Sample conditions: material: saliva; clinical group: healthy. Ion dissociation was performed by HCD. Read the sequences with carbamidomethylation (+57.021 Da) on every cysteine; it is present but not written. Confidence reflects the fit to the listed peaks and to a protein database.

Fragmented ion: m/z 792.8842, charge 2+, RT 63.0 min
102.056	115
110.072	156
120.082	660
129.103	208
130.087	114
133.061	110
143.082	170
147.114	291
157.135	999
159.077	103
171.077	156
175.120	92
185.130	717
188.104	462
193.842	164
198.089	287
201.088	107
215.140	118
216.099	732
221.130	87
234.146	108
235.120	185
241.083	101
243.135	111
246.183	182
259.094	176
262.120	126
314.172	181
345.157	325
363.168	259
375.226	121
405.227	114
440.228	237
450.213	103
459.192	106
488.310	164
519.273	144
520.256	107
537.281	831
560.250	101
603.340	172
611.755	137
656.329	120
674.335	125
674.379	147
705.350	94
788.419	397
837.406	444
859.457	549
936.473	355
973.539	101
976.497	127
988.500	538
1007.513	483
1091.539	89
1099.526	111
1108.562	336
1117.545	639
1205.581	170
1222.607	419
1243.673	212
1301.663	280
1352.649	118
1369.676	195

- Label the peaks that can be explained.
  y1 +N (133.061) | y4 +HGL (440.228) | y5 +P (537.281) | y6 +H (674.335) | y7 +Y (837.406) | y8 +V (936.473) | y9 +A (1007.513) | y10 +T (1108.562) | y11 +N (1222.607) | y12 +F (1369.676) | b2 +NT (216.099) | b3 +F (363.168) | y5-NH3 (520.256) | y10-NH3 (1091.539) | y11-NH3 (1205.581) | y12-NH3 (1352.649) | b2-H2O (198.089) | b3-H2O (345.157) | b5-H2O (560.250) | a2 (188.104) | internal HP (235.120) | internal FN (262.120) | internal PHGL (405.227) | immonium H (110.072) | immonium F (120.082)

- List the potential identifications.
  1. NTFNTAVYHPHGLN [99%]

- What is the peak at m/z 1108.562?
  The signal at m/z 1108.562 is annotated y10: the last 10 residues (TAVYHPHGLN), charge 1+.

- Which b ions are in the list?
  b2 and b3.

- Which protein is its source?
  Mucin-21 (MUC21, Q5SSG8), residues 510 to 523.

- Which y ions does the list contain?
  y1, y4, y5, y6, y7, y8, y9, y10, y11 and y12.